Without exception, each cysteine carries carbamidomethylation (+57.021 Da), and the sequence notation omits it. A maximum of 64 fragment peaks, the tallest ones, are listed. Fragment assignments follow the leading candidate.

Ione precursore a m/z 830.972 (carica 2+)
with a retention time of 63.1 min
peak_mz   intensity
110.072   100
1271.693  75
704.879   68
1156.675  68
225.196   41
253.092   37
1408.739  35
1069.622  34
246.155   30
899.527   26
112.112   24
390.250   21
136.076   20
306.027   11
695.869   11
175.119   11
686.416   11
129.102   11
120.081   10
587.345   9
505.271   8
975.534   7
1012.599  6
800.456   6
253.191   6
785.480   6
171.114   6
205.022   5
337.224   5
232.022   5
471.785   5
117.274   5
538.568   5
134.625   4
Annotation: 110.072 = imm. H, 112.112 = a(1), 171.114 = int GL, 175.119 = y(1), 225.196 = a(2), 246.155 = y(2), 253.092 = int HD, 253.191 = b(2), 390.250 = b(3), 505.271 = b(4), 587.345 = y(5), 686.416 = y(6), 695.869 = y(13)-18^2+, 704.879 = y(13)^2+, 785.480 = y(7), 899.527 = y(8), 975.534 = b(9), 1012.599 = y(9), 1069.622 = y(10), 1156.675 = y(11), 1271.693 = y(12), 1408.739 = y(13)
Sequence: [Delta:H(2)C(2)]-LLHDSGLNVVVLEAR 0.85
Theoretical neutral mass: 1659.9308 Da; Explained intensity: 87%; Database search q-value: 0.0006; Source protein: Amine oxidase [flavin-containing] B (MAOB, P27338); Protein positions: 22-36; Measured neutral mass: 1659.929 Da

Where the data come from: The sample was obtained from Homo sapiens. Digestion of the proteins employed trypsin. The spectra were recorded on Q Exactive HF.